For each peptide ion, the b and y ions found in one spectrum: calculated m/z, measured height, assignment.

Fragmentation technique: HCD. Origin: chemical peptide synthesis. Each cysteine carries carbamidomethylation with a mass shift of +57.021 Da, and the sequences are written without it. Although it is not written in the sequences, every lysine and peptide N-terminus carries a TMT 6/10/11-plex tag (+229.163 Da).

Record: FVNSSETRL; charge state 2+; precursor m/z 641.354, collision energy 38
389.251 <100.0> y3,
377.239 <57.0> b1,
893.457 <39.0> b6,
575.806 <28.0> b8++,
476.307 <26.0> b2,
590.350 <21.0> b3,
764.414 <19.0> b5,
905.469 <18.0> y8,
677.382 <17.0> b4,
806.400 <14.0> y7,
692.357 <7.0> y6,
994.504 <7.0> b7,
288.203 <6.0> y2,
605.325 <5.0> y5,
132.102 <4.0> y1,
518.293 <2.0> y4

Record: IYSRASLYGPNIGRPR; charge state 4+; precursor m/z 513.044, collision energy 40
620.848 <100.0> b9++,
175.119 <58.0> y1,
515.283 <44.0> y9++,
510.806 <43.0> b7++,
343.254 <42.0> b1,
433.751 <40.0> y8++,
592.337 <35.0> b8++,
272.172 <33.0> y2,
726.396 <33.0> b11++,
454.264 <22.0> b6++,
506.318 <22.0> b2,
593.350 <22.0> b3,
712.421 <22.0> y6,
405.241 <21.0> y7++,
485.294 <21.0> y4,
375.229 <20.0> b4++,
615.341 <20.0> y11++,
650.860 <17.0> y12++,
571.825 <13.0> y10++,
866.495 <12.0> y8,
598.378 <11.0> y5,
299.693 <9.0> y5++,
569.641 <8.0> y15+++,
625.686 <7.0> b15+++,
669.374 <7.0> b10++,
809.474 <6.0> y7,
243.151 <5.0> y4++,
853.958 <5.0> y15++,
1029.559 <5.0> y9,
772.426 <4.0> y14++,
410.748 <3.0> b5++,
811.449 <3.0> b13++,
907.520 <3.0> b6,
1020.604 <3.0> b7,
1240.689 <3.0> b9,
356.714 <2.0> y6++,
428.273 <2.0> y3,
749.451 <2.0> b4

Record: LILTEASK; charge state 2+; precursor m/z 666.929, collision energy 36
343.254 <100.0> b1,
456.338 <81.0> b2,
877.519 <75.0> y6,
764.435 <64.0> y5,
990.603 <57.0> y7,
569.422 <45.0> b3,
534.345 <41.0> y3,
663.387 <33.0> y4,
463.308 <29.0> y2,
799.513 <29.0> b5,
670.470 <22.0> b4,
376.276 <21.0> y1,
870.550 <19.0> b6,
957.582 <10.0> b7